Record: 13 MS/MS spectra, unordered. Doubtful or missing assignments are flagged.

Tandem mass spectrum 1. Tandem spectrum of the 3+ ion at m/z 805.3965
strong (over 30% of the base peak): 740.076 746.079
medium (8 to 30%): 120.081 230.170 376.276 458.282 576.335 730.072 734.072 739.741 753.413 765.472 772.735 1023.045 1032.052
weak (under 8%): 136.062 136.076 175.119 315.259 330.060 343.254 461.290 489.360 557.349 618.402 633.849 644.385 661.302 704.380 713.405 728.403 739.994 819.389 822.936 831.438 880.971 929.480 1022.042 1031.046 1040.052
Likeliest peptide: [TMT6plex]-LDVSS[Phospho]VAS[Phospho]DTERFELK[TMT6plex] [0.95]
Mods: a TMT 6/10/11-plex tag on the N-terminus, phosphorylation on S5, phosphorylation on S8 and a TMT 6/10/11-plex tag on K16
Error: +3.8 ppm
Residues the ladder does not order: S5-S8, T10-E11
Matched peaks: y1 (376.276), y2 (489.360), y3 (618.402), y4 (765.472), y5 2+ (461.290), y7 2+ (576.335), y8 2+ (633.849), b1 (343.254), b2 (458.282), b3 (557.349), b4 (644.385), y11-H3PO4 2+ (753.413), b5-H3PO4 (713.405), a1 (315.259), prec-H3PO4 3+ (772.735), imm F (120.081), whole tag (230.170)

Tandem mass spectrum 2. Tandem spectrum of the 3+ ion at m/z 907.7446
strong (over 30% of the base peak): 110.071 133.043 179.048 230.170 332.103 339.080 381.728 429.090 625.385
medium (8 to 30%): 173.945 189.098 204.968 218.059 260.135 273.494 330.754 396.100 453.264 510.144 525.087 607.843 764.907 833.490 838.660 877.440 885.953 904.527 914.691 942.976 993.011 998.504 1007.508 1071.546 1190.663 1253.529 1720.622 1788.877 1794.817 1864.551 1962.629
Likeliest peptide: [TMT6plex]-IGPQHAATNASHGGNQGGQQAGGGC[Carbamidomethyl]C[Carbamidomethyl] [0.90]
Mods: a TMT 6/10/11-plex tag on the N-terminus, carbamidomethylation on C25 and carbamidomethylation on C26
Error: +0.9 ppm
Residues the ladder does not order: I1-Q4, T8-A10, S11-G14, N15-Q16, Q19-A21
Matched peaks: y1 (179.048), y2 (339.080), y3 (396.100), y5 (510.144), b4 (625.385), b5 2+ (381.728), b6 (833.490), b7 (904.527), b10 (1190.663), b14 2+ (764.907), b16 2+ (885.953), b18 2+ (942.976), b16-NH3 2+ (877.440), b19-NH3 2+ (998.504), internal GC[Carbamidomethyl] (218.059), internal GGGC[Carbamidomethyl] (332.103), imm H (110.071), imm C(cam) (133.043), whole tag (230.170)

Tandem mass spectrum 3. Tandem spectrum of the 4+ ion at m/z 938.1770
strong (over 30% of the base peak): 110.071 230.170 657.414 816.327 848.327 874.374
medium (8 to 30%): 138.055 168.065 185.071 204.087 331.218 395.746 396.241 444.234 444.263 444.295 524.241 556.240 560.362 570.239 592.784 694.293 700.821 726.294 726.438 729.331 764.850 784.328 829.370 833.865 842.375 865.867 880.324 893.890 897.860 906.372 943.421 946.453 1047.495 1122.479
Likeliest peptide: [TMT6plex]-TPAASEC[Carbamidomethyl]THTDGAEEVAGSC[Carbamidomethyl]PQTTTHS[Phospho]PPSK[TMT6plex] [0.85]
Mods: a TMT 6/10/11-plex tag on the N-terminus, carbamidomethylation on C7, carbamidomethylation on C20, phosphorylation on S27 and a TMT 6/10/11-plex tag on K31
Error: +1.0 ppm
Residues the ladder does not order: P2-C7, T10-D11, A17-S27, P29-K31
Matched peaks: y3 (560.362), y4 (657.414), b1 (331.218), b7 (946.453), b8 (1047.495), b9 2+ (592.784), b11 2+ (700.821), b12 2+ (729.331), b13 2+ (764.850), b14 2+ (829.370), b15 2+ (893.890), b16 2+ (943.421), y5-H3PO4 (726.438), imm H (110.071), whole tag (230.170)

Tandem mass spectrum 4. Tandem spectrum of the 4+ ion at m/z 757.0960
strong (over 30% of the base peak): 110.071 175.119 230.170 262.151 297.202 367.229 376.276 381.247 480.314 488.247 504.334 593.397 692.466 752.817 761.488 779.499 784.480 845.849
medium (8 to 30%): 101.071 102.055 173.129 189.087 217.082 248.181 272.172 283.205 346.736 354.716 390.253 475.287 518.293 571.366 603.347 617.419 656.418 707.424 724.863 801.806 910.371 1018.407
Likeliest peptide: [TMT6plex]-HLLVSISEEGEPC[Carbamidomethyl]C[Carbamidomethyl]SETGRS[Phospho]PESR [0.80]; else [TMT6plex]-HLLVSISEEGEPC[Carbamidomethyl]C[Carbamidomethyl]S[Phospho]ETGRSPESR [0.15]; else [TMT6plex]-HLLVSISEEGEPC[Carbamidomethyl]C[Carbamidomethyl]SET[Phospho]GRSPESR [0.05]
Matched peaks, assuming the first: y1 (175.119), y2 (262.151), y4 (488.247), y13 2+ (801.806), b1 (367.229), b2 (480.314), b3 (593.397), b3 2+ (297.202), b4 (692.466), b4 2+ (346.736), b5 (779.499), b5 2+ (390.253), y13-H3PO4 2+ (752.817), y15-H3PO4 2+ (845.849), y16-H3PO4 2+ (910.371), y18-H3PO4 2+ (1018.407), b5-H2O (761.488), b5-H2O 2+ (381.247), internal SE-CO (189.087), internal SE (217.082), imm E (102.055), imm H (110.071), whole tag (230.170)

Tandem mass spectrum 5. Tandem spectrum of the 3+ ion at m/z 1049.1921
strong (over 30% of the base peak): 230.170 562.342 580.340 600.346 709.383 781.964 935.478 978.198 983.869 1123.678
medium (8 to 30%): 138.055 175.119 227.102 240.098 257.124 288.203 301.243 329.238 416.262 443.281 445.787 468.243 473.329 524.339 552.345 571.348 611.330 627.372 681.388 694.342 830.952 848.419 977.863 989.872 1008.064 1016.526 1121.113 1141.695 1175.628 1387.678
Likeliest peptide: [TMT6plex]-VNHEPEPASGAS[Phospho]PGATIPK[TMT6plex]S[Phospho]PSQLR [0.80]; else [TMT6plex]-VNHEPEPAS[Phospho]GASPGATIPK[TMT6plex]S[Phospho]PSQLR [0.10]
Matched peaks, assuming the first: y1 (175.119), y2 (288.203), y3 (416.262), y5 (600.346), y8 2+ (611.330), y13 2+ (830.952), b1 (329.238), b2 (443.281), b3 (580.340), b4 (709.383), b6 (935.478), b6 2+ (468.243), y8-H3PO4 (1123.678), y8-H3PO4 2+ (562.342), y13-H3PO4 2+ (781.964), b12-H3PO4 (1387.678), b12-H3PO4 2+ (694.342), a1 (301.243), a3 (552.345), a4 (681.388), prec-H3PO4 3+ (1016.526), internal EP (227.102), whole tag (230.170)

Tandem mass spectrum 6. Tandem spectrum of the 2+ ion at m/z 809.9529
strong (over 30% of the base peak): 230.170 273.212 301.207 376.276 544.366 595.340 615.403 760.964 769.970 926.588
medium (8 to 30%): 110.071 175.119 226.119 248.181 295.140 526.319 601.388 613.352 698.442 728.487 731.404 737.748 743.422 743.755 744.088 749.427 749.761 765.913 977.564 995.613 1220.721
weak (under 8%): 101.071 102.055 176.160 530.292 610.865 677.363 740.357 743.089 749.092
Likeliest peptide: [TMT6plex]-APQS[Phospho]PTLAPAK[TMT6plex] [0.98]
Mods: a TMT 6/10/11-plex tag on the N-terminus, phosphorylation on S4 and a TMT 6/10/11-plex tag on K11
Error: +1.0 ppm
Residues the ladder does not order: P2-Q3, P5-T6, P9-A10
Matched peaks: y1 (376.276), y3 (544.366), y4 (615.403), y5 (728.487), y7 (926.588), b1 (301.207), b3 (526.319), y8-H3PO4 (995.613), y10-H3PO4 (1220.721), y10-H3PO4 2+ (610.865), b4-H3PO4 (595.340), b8-H3PO4 (977.564), a1 (273.212), prec-H3PO4 2+ (760.964), internal PQ (226.119), imm Q (101.071), whole tag (230.170)

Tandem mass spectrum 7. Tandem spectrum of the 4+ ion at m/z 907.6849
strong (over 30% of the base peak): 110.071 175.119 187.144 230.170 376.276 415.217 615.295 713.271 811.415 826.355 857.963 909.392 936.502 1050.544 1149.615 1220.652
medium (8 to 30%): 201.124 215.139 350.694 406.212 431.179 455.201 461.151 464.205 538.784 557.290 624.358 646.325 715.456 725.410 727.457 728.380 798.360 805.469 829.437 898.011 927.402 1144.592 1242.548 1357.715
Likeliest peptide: [TMT6plex]-SNS[Phospho]DITISDIDTEDVLDQHAVNPNTGAALHR [0.65]; else [TMT6plex]-S[Phospho]NSDITISDIDTEDVLDQHAVNPNTGAALHR [0.25]
Matched peaks, assuming the first: y1 (175.119), y6 (624.358), y7 (725.410), y9 (936.502), y10 (1050.544), y11 (1149.615), y12 (1220.652), y13 (1357.715), b4 (713.271), b5 (826.355), b6 (927.402), b9 (1242.548), b4-H3PO4 (615.295), b5-H3PO4 (728.380), b6-H2O (909.392), a5 (798.360), internal IT-CO (187.144), internal IS (201.124), internal IT (215.139), internal SDID (431.179), internal DTED (461.151), imm H (110.071), whole tag (230.170)

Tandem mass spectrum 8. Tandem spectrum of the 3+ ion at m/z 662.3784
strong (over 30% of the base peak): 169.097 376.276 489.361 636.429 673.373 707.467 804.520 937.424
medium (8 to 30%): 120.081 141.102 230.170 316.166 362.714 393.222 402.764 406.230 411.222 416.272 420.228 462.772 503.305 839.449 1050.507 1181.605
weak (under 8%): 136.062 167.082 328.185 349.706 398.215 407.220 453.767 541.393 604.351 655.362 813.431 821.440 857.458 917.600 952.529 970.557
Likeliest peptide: [TMT6plex]-SVSTS[Phospho]PSILPAFLK[TMT6plex] [0.98]
Mods: a TMT 6/10/11-plex tag on the N-terminus, phosphorylation on S5 and a TMT 6/10/11-plex tag on K14
Error: +4.1 ppm
Residues the ladder does not order: S1-V2, S5-I8
Matched peaks: y1 (376.276), y2 (489.361), y3 (636.429), y4 (707.467), y5 (804.520), y5 2+ (402.764), y6 (917.600), b2 (416.272), b3 (503.305), b4 (604.351), b9 (1181.605), b5-H3PO4 (673.373), b7-H3PO4 (857.458), b7-H2O (937.424), b8-H2O (1050.507), internal PA-CO (141.102), internal PA (169.097), internal PAF (316.166), imm F (120.081), whole tag (230.170)

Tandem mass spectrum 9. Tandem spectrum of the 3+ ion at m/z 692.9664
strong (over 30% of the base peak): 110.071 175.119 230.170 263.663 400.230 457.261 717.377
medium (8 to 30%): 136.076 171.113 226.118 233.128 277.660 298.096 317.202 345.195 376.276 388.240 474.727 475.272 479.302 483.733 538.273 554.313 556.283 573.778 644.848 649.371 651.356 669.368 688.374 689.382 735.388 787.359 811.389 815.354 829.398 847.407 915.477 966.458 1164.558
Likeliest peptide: [TMT6plex]-SAS[Phospho]PYPTHC[Carbamidomethyl]LSS[Phospho]PQR [0.85]; else [TMT6plex]-SAS[Phospho]PYPTHC[Carbamidomethyl]LS[Phospho]SPQR [0.10]
Mods: a TMT 6/10/11-plex tag on the N-terminus, phosphorylation on S3, carbamidomethylation on C9 and phosphorylation on S12
Error: +1.6 ppm
Residues the ladder does not order: S3-Y5, P6-S12, P13-Q14
Matched peaks, assuming the first: y1 (175.119), y3 (400.230), b1 (317.202), b2 (388.240), b5 (815.354), y5-H3PO4 (556.283), y6-H3PO4 (669.368), y7-H3PO4 (829.398), y8-H3PO4 (966.458), y8-H3PO4 2+ (483.733), y10-H3PO4 (1164.558), b3-H3PO4 (457.261), b4-H3PO4 (554.313), b5-H3PO4 (717.377), b7-H3PO4 (915.477), a5 (787.359), internal PQ (226.118), internal HC[Carbamidomethyl] (298.096), imm H (110.071), imm Y (136.076), whole tag (230.170)

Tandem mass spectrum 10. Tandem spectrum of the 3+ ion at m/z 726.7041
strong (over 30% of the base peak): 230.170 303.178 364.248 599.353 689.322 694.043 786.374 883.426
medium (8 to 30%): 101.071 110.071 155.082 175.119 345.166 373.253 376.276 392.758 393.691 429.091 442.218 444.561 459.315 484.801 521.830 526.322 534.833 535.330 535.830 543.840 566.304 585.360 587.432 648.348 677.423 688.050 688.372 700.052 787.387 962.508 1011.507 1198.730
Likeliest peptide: [TMT6plex]-K[TMT6plex]AS[Phospho]GPSTQPPPSSDGAR [0.90]; else [TMT6plex]-K[TMT6plex]ASGPS[Phospho]TQPPPSSDGAR [0.10]
Mods: a TMT 6/10/11-plex tag on the N-terminus, a TMT 6/10/11-plex tag on K1 and phosphorylation on S3
Error: +1.0 ppm
Residues the ladder does not order: A2-Q8, P11-D14, G15-A16
Matched peaks, assuming the first: y1 (175.119), y3 (303.178), y7 (689.322), y7 2+ (345.166), y8 (786.374), y8 2+ (393.691), y9 (883.426), y9 2+ (442.218), b1 (587.432), b8 2+ (648.348), b3-H3PO4 2+ (364.248), b4-H3PO4 2+ (392.758), b5-NH3 (962.508), b6-H3PO4 2+ (484.801), b7-H3PO4 2+ (535.330), b8-H3PO4 2+ (599.353), prec-H3PO4 3+ (694.043), internal GP (155.082), imm Q (101.071), whole tag (230.170), b7-H3PO4 2+ 13C (535.830)

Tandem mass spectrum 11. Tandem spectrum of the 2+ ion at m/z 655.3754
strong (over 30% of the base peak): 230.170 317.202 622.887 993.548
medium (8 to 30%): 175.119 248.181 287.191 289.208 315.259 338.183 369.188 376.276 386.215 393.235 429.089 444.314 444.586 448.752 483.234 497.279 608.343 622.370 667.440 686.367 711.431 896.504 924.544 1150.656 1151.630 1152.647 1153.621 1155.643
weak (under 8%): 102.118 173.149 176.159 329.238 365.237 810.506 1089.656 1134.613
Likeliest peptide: [TMT6plex]-SPPISVNPNR [0.99]
Mods: a TMT 6/10/11-plex tag on the N-terminus
Error: +0.7 ppm
Residues the ladder does not order: P3-I4, P8-N9
Matched peaks: y1 (175.119), y3 (386.215), y6 (686.367), y8 (896.504), y8 2+ (448.752), y9 (993.548), y9 2+ (497.279), b1 (317.202), b5 (711.431), b6 (810.506), b7 (924.544), y3-NH3 (369.188), y4-NH3 (483.234), a1 (289.208), internal PPISVN (608.343), whole tag (230.170)

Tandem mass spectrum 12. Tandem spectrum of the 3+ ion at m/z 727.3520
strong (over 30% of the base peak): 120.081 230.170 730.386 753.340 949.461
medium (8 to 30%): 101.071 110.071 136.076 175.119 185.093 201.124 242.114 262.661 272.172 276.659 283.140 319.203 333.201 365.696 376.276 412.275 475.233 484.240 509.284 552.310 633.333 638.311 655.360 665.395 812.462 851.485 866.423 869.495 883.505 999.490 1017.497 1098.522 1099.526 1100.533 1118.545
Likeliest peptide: [TMT6plex]-HGQLFATPSFEEPAS[Phospho]PR [0.98]
Mods: a TMT 6/10/11-plex tag on the N-terminus and phosphorylation on S15
Error: +1.8 ppm
Residues the ladder does not order: H1-Q3, T7-S15
Matched peaks: y1 (175.119), y2 (272.172), b3 (552.310), b3 2+ (276.659), b4 (665.395), b4 2+ (333.201), b5 (812.462), b6 (883.505), y5-H3PO4 (509.284), y10-H3PO4 (1098.522), imm Q (101.071), imm H (110.071), imm F (120.081), whole tag (230.170), y10-H3PO4 13C (1099.526)

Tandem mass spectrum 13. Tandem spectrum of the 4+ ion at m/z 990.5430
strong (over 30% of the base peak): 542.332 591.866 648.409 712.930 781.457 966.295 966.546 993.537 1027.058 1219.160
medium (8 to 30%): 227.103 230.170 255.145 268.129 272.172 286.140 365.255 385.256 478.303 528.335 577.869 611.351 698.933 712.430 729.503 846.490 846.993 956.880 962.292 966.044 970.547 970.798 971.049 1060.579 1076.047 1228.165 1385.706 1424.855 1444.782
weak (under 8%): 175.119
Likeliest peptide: [TMT6plex]-AAK[TMT6plex]PEQVLEPSTVPSTLLRPPES[Phospho]PDAVPEIPR [0.85]
Mods: a TMT 6/10/11-plex tag on the N-terminus, a TMT 6/10/11-plex tag on K3 and phosphorylation on S23
Error: +5.2 ppm
Residues the ladder does not order: A1-K3, P4-E5, P10-V13, P14-S23, P24-D25, A26-V27, P28-E29
Matched peaks: y1 (175.119), y2 (272.172), y3 (385.256), y5 (611.351), y7 (781.457), y9 (993.537), y19 2+ (1076.047), b3 (729.503), b3 2+ (365.255), b5 2+ (478.303), b6 2+ (542.332), b7 2+ (591.866), b8 2+ (648.409), b9 (1424.855), b9 2+ (712.930), y2-NH3 (255.145), y13-H3PO4 (1385.706), y19-H3PO4 2+ (1027.058), y23-H3PO4 2+ (1219.160), b12-H2O 2+ (846.490), prec-H3PO4 4+ (966.044), internal PE (227.103), internal PST-H2O (268.129), internal PST (286.140), whole tag (230.170), b12-H2O 2+ 13C (846.993), prec-H3PO4 4+ 13C (966.295), prec-H3PO4 4+ 13C2 (966.546)

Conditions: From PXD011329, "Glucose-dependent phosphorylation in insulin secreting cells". Sampled organism(s): Rattus norvegicus. Digest: trypsin. MS used: LTQ Orbitrap Elite.